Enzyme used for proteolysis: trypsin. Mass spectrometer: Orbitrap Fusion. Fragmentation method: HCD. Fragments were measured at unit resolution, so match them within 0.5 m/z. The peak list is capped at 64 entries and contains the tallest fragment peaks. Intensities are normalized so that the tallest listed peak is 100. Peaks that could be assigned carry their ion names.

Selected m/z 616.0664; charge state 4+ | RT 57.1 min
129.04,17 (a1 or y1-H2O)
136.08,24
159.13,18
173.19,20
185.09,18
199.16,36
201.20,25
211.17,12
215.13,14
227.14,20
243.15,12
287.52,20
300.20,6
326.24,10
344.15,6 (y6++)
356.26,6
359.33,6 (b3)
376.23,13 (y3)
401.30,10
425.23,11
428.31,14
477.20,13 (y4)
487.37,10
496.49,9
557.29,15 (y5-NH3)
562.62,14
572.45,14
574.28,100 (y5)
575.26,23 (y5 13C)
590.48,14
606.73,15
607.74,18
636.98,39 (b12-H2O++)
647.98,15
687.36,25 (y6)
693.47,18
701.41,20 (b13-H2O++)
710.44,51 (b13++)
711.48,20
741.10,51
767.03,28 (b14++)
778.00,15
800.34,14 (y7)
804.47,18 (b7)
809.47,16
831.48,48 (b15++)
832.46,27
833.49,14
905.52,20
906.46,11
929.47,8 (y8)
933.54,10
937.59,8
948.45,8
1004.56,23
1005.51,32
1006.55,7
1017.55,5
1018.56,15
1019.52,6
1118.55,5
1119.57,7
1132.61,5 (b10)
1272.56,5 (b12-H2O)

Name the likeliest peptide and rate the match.
RMAGMKESQISAEIELLPTNDK, 0.99

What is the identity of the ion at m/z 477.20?
m/z 477.20 is y4: the last 4 residues (TNDK), charge 1+.

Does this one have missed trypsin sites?
2 in total, after R1 and K6.

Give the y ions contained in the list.
y3, y4, y5, y6, y7 and y8.